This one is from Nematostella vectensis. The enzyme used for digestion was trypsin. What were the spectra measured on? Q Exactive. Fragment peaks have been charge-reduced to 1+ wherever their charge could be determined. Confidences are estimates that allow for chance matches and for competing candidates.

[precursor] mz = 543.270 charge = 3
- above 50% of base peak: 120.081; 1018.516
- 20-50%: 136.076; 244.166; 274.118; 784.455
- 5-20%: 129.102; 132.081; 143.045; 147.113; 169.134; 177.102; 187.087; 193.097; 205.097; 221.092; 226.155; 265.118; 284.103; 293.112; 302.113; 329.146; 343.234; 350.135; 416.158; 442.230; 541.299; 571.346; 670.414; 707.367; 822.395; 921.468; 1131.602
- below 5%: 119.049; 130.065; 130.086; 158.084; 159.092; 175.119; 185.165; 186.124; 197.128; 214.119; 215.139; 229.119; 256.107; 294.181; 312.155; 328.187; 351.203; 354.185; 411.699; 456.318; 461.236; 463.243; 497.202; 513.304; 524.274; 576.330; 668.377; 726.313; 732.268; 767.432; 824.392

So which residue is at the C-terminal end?
R, that is, arginine.

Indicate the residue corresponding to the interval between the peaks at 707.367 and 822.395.
The match is aspartate (D): gap 115.028, residue mass 115.027.

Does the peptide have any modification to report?
Yes, report carbamidomethylation on C11.

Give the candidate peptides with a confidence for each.
FGYEIPVDMLC[+57.0215]KR 99%

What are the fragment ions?
mz,ion
120.08,Imm-F
136.08,Imm-Y
169.13,internal PV-CO
175.12,y1
177.10,a2
187.09,b2-H2O
193.10,internal GY-CO
197.13,internal PV
205.10,b2
221.09,internal GY
265.12,internal YE-CO
293.11,internal YE
312.16,internal PVD
350.14,internal GYE
354.19,y5++
411.70,y6++
461.24,y7++
463.24,y3
497.20,b4
576.33,y4
707.37,y5
822.40,y6
921.47,y7
1018.52,y8
1131.60,y9

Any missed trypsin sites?
The peptide has 1, after K12.

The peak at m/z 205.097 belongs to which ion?
Ion b2 is the peak at m/z 205.097: the first 2 residues (FG), charge 1+.